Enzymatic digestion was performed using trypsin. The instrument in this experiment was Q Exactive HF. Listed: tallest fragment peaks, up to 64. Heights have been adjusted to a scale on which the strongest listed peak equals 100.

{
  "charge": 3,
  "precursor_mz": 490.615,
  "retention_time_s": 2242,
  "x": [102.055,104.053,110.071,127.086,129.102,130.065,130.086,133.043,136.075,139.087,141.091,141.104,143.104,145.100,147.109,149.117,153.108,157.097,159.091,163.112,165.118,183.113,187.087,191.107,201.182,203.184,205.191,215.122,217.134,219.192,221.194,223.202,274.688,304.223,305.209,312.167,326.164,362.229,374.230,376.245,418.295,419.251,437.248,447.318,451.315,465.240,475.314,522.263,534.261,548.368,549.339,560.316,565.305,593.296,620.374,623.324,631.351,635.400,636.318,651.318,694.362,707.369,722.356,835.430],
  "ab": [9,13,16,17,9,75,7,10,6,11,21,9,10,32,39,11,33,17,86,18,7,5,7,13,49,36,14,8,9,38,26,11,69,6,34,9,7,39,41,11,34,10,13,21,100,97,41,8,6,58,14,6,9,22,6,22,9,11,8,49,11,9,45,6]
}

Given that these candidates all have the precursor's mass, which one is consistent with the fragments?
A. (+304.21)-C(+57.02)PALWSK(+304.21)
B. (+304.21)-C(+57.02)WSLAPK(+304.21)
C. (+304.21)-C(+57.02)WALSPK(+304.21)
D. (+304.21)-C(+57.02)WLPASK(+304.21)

Option C: (+304.21)-C(+57.02)WALSPK(+304.21).

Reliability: very strong, 99%
Fragment assignments: 133.043: imm. C(cam), 159.091: imm. W, 274.688: y2^2+, 305.209: whole tag, 437.248: a1, 451.315: y1, 465.240: b1, 548.368: y2, 623.324: a2, 635.400: y3, 651.318: b2, 694.362: a3, 722.356: b3, 835.430: b4